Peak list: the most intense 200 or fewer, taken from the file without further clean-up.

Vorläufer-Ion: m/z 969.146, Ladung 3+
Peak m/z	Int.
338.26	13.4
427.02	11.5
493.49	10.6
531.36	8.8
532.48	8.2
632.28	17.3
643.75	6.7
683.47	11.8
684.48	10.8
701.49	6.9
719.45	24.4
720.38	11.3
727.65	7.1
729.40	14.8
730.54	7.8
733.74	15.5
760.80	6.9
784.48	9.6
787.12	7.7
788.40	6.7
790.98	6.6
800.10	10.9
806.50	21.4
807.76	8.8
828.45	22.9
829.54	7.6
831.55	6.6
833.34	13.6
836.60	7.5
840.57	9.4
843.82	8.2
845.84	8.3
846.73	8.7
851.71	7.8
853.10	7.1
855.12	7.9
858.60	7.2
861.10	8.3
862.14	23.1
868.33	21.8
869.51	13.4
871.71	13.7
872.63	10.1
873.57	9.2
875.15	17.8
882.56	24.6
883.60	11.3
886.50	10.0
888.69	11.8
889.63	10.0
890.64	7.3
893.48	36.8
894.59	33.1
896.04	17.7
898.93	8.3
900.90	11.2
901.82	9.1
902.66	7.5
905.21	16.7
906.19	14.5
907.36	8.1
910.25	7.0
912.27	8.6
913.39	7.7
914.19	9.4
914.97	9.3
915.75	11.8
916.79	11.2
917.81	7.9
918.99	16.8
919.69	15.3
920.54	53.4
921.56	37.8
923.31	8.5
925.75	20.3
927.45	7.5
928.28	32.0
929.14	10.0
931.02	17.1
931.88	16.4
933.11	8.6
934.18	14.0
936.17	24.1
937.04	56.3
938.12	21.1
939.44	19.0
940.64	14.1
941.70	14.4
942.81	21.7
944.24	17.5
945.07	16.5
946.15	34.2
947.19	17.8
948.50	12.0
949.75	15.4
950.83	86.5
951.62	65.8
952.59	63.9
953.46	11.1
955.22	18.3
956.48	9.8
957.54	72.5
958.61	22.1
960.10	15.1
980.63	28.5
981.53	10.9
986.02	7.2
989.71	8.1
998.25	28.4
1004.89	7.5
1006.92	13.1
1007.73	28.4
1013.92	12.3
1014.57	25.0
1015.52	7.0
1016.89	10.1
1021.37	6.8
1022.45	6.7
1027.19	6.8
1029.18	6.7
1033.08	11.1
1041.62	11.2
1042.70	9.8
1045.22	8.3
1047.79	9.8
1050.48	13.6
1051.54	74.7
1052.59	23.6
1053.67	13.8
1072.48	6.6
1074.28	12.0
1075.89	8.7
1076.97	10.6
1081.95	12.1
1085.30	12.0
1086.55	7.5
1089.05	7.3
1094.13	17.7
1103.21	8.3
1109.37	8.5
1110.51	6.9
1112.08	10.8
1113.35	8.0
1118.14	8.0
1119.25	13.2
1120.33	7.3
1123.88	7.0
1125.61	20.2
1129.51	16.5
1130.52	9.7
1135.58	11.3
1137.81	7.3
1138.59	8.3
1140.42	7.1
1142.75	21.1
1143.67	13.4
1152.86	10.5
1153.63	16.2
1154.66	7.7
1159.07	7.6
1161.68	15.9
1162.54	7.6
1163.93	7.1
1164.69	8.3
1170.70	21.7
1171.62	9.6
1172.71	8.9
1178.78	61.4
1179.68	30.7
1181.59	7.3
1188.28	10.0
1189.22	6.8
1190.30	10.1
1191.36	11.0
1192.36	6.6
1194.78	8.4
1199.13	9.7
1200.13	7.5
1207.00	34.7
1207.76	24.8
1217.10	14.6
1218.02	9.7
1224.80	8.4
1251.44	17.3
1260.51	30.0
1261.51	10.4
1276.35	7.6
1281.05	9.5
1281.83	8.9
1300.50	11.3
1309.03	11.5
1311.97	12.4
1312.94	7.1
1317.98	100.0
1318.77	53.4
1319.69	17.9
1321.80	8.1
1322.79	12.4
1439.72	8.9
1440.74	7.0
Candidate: KLTVC[+57.0215]PESVQPLSSQSLSASSSTGSDPR [99%]
Mods: carbamidomethylation on C5
Elemental formula: C119H201N35O47S
Theoretical neutral mass: 2904.4135 Da
Intensity explained: 19%
Bonds covered: 14 of 27
Protein: Chondroitin sulfate proteoglycan 4 (Cspg4, Q00657)
Residues: 1593-1620
Observed mass: 2904.416 Da
Interpreted peaks: 531.36 (y5), 632.28 (y6), 719.45 (y7), 806.50 (y8), 893.48 (y9), 1051.54 (y11), 1164.69 (y12), 882.56 (y18(2+)), 1152.86 (y23(2+)), 828.45 (b7), 1014.57 (b9), 1142.75 (b10), 1439.72 (b13), 871.71 (b16(2+)), 928.28 (b17(2+)), 1094.13 (b21(2+)), 1137.81 (b22(2+)), 1188.28 (b23(2+)), 1260.51 (b25(2+)), 1317.98 (b26(2+)), 788.40 (y8-18), 720.38 (y7 M+1), 829.54 (b7 M+1), 1015.52 (b9 M+1), 1052.59 (y11 M+1), 1143.67 (b10 M+1), 1440.74 (b13 M+1)

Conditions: The sample was obtained from Rattus norvegicus. Recorded for this sample: material: neonatal rat cardiomyocytes, membrane protein fraction. Digestion of the proteins employed trypsin. Recorded on Orbitrap Fusion Lumos. Fragment tolerance: 0.5 m/z.